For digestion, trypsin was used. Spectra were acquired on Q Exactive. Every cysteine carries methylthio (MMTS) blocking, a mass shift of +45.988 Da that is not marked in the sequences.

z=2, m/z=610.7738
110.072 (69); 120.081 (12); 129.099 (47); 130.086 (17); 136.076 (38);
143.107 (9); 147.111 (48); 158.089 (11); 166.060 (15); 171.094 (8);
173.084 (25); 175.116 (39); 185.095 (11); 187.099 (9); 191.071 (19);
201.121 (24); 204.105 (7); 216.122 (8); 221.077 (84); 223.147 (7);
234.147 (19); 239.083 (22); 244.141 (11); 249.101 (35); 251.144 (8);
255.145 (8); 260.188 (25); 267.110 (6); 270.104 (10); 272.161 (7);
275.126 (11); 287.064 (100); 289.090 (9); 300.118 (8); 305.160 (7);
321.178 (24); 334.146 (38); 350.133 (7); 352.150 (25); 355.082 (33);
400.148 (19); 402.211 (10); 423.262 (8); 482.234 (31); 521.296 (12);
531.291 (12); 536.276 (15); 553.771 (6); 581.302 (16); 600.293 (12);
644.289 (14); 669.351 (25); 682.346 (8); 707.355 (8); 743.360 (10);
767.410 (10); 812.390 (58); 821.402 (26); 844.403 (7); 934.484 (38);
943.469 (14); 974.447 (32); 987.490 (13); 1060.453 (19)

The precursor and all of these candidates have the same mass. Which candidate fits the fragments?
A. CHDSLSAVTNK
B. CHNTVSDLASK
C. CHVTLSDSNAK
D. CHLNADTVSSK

Result: D, CHLNADTVSSK. b and y ions that find a matching peak: 4 for A, 5 for B, 4 for C and 10 for D.

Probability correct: 0.99
Assigned peaks: 110.072 (imm H), 130.086 (y(1)-NH3), 147.111 (y(1)), 234.147 (y(2)), 287.064 (b(2)), 321.178 (y(3)), 400.148 (b(3)), 521.296 (y(5)), 536.276 (y(10)++), 707.355 (y(7)), 821.402 (y(8)), 934.484 (y(9))